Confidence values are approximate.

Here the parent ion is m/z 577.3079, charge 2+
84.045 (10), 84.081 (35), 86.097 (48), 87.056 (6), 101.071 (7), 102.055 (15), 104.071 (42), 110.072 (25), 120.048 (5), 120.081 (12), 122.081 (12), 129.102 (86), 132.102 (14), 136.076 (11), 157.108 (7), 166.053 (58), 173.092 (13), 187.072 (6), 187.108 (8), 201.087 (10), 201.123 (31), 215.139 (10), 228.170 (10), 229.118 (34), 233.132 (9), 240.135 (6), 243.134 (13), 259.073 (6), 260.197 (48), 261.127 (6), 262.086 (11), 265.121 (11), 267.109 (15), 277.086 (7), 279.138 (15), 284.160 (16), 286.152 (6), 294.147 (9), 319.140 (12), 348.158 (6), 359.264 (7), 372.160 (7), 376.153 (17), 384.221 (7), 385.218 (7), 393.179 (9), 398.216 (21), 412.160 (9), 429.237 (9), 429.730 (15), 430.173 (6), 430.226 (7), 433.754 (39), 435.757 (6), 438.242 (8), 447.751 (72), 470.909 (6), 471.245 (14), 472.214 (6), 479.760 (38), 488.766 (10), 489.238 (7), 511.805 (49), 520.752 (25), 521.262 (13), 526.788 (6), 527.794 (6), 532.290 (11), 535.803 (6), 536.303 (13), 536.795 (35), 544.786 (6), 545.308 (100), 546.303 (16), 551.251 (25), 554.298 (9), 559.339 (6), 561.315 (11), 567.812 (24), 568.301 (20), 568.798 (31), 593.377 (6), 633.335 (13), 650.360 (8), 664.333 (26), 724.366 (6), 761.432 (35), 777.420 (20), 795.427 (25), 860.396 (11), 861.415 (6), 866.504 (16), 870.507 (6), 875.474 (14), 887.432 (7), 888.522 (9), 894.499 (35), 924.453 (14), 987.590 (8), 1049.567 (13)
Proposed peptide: REVFTKNM[Oxidation]L (near certain, 99%)
Mods: oxidation on M8
Elemental formula: C50H84N14O15S
Calculated monoisotopic mass: 1152.5961 Da
Mass error: +4.4 ppm
Matched intensity: 27%
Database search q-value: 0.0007
Protein: E3 ubiquitin-protein ligase RNF213 (RNF213, Q63HN8)
Position in protein: 915-923
Residues whose order the peaks leave open: R1-E2
Fragment matches:
- y1, 132.102
- y2, 279.138
- y3, 393.179
- b2, 286.152
- b3, 385.218
- b4, 532.290
- b5, 633.335
- b6, 761.432
- b7, 875.474
- b7++, 438.242
- y2-CH4SO, 215.139
- y2-H2O, 261.127
- y3-NH3, 376.153
- b7-H2O++, 429.237
- b7-NH3++, 429.730
- p-CH4SO++, 545.308
- p-H2O++, 568.301
- p-NH3++, 568.798
- E-H2O immonium, 84.045
- K-NH3 immonium, 84.081
- L/I immonium, 86.097
- N immonium, 87.056
- E immonium, 102.055
- F immonium, 120.081
Further peaks fit a co-eluting peptide: REKFPHVKL, 2+, precursor 577.35. Ions: y2 260.197, y3 359.264, b4 561.315, y5 593.377, b6 795.427, b7 894.499

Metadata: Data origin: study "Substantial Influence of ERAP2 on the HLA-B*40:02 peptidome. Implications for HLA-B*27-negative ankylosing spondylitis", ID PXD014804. Taxon: Homo sapiens. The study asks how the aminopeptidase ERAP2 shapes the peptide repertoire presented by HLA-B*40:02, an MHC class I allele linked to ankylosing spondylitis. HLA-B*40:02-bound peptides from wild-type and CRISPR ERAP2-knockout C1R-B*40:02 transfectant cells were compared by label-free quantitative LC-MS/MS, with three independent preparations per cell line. The sample: strain: HMy2.C1R transfected with HLA-B*40:02; material: B lymphoblastoid cells; extract: HLA class I-bound peptides (W6/32 immunoaffinity, acid elution). Protease digestion: not performed. The instrument in this experiment was Q Exactive; ions were fragmented by HCD.